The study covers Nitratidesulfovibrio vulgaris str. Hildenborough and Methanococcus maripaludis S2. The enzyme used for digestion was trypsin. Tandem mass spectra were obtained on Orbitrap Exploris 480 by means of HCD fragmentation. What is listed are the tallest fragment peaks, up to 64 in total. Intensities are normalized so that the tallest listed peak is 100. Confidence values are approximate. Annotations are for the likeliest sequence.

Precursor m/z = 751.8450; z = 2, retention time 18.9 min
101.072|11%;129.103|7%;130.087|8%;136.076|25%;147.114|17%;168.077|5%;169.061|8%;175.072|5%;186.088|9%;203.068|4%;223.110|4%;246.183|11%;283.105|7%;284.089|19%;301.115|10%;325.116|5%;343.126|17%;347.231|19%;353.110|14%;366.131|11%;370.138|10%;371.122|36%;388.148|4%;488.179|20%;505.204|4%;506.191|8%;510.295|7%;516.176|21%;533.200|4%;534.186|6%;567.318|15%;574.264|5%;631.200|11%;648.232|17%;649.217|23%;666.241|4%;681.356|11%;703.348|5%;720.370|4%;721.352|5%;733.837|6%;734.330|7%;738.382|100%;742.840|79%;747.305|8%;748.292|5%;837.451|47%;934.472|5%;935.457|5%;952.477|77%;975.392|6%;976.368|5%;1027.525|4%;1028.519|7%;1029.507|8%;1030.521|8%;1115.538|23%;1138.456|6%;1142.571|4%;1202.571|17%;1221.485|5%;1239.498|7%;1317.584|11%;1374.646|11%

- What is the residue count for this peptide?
  Number of residues: 14.

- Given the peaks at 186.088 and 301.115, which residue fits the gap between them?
  The interval measures 115.027 and matches aspartate (D), residue mass 115.027.

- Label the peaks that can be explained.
  738.382 = y(7), 742.840 = precursor-H2O^2, 952.477 = y(9), 837.451 = y(8), 371.122 = b(4)-NH3, 136.076 = imm Y, 649.217 = b(6)-NH3, 1115.538 = y(10), 347.231 = y(3), 284.089 = b(3)-NH3, 1202.571 = y(11), 648.232 = b(6)-H2O, 147.114 = y(1), 567.318 = y(5), 246.183 = y(2), 681.356 = y(6), 101.072 = a(1), 366.131 = int(DSY), 370.138 = b(4)-H2O, 301.115 = b(3), 186.088 = b(2), 747.305 = b(7)-H2O, 169.061 = b(2)-NH3, 130.087 = y(1)-NH3, 510.295 = y(4), 129.103 = y(1)-H2O, 1239.498 = b(12)-H2O, 283.105 = b(3)-H2O, 534.186 = b(5)-NH3, 975.392 = b(10)-H2O, 1138.456 = b(11)-H2O, 175.072 = int(DS-CO), 935.457 = y(9)-NH3, 934.472 = y(9)-H2O, 168.077 = b(2)-H2O, 976.368 = b(10)-NH3, 721.352 = y(7)-NH3, 203.068 = int(DS), 666.241 = b(6), 533.200 = b(5)-H2O, 720.370 = y(7)-H2O, 388.148 = b(4)

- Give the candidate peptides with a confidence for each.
  #1 QGDSYDVGNGYTVK (0.99)

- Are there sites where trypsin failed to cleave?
  Count: 0.